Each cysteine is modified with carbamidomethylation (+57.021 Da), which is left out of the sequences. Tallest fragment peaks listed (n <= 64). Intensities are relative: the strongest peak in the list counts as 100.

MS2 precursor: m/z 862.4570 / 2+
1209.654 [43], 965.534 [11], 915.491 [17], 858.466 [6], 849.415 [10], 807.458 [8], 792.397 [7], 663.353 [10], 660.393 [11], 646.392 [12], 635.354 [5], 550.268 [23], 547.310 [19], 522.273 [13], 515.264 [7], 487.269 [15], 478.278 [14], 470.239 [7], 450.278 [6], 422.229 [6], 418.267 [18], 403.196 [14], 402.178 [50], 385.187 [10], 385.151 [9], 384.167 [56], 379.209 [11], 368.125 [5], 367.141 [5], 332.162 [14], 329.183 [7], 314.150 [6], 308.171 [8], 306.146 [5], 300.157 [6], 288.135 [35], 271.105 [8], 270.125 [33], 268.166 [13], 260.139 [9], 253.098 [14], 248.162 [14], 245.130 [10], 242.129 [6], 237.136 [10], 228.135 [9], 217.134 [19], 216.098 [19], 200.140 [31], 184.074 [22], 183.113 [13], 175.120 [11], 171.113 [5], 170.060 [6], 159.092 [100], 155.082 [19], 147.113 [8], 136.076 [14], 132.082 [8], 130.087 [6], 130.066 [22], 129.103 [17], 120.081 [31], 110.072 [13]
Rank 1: WTNIPFSAFIEGITK (confident)
PTMs: none; Elemental formula: C83H122N18O22; Error: +0.8 ppm; Bonds covered: 10 of 14; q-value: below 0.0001; Protein: NADPH--cytochrome P450 reductase (cprA, Q7SEI4); Location: 430-444; Precursor neutral mass: 1722.899 Da; Residues whose order the peaks leave open: W1-T2, P5-F6, S7-A8, G12-I13
Labelled peaks:
1209.654 [43] y11, 965.534 [11] y9, 915.491 [17] ?, 858.466 [6] ?, 849.415 [10] ?, 807.458 [8] y7, 792.397 [7] ?, 663.353 [10] PFSAFI internal, 660.393 [11] y6, 646.392 [12] ?, 635.354 [5] ?, 550.268 [23] PFSAF internal, 547.310 [19] y5, 522.273 [13] ?, 515.264 [7] b4, 487.269 [15] a4, 478.278 [14] ?, 470.239 [7] ?, 450.278 [6] ?, 422.229 [6] ?, 418.267 [18] y4, 403.196 [14] PFSA internal, 402.178 [50] b3, 385.187 [10] ?, 385.151 [9] b3-NH3, 384.167 [56] b3-H2O, 379.209 [11] ?, 368.125 [5] ?, 367.141 [5] ?, 332.162 [14] PFS internal, 329.183 [7] TNI internal, 314.150 [6] PFS-H2O internal, 308.171 [8] ?, 306.146 [5] FSA internal, 300.157 [6] IEG internal, 288.135 [35] b2, 271.105 [8] ?, 270.125 [33] b2-H2O, 268.166 [13] ?, 260.139 [9] a2, 253.098 [14] ?, 248.162 [14] y2, 245.130 [10] PF internal, 242.129 [6] ?, 237.136 [10] ?, 228.135 [9] NI internal, 217.134 [19] PF-CO internal, 216.098 [19] TN internal, 200.140 [31] NI-CO internal, 184.074 [22] ?, 183.113 [13] ?, 175.120 [11] ?, 171.113 [5] GI internal, 170.060 [6] ?, 159.092 [100] W immonium, 155.082 [19] ?, 147.113 [8] y1, 136.076 [14] ?, 132.082 [8] ?, 130.087 [6] y1-NH3, 130.066 [22] ?, 129.103 [17] y1-H2O, 120.081 [31] F immonium, 110.072 [13] ?

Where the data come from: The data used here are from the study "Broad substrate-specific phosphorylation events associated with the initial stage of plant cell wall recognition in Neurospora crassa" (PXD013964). The sample under study is from Neurospora crassa. Conditions of this sample: strain: FGSC 2489; genotype: wild type; medium: Vogel's salts, pre-grown on 2% sucrose; treatment: cellobiose; dose: 0.5%; time: 2 minute. Peptides were generated by digestion with trypsin. What were the spectra measured on? Q Exactive.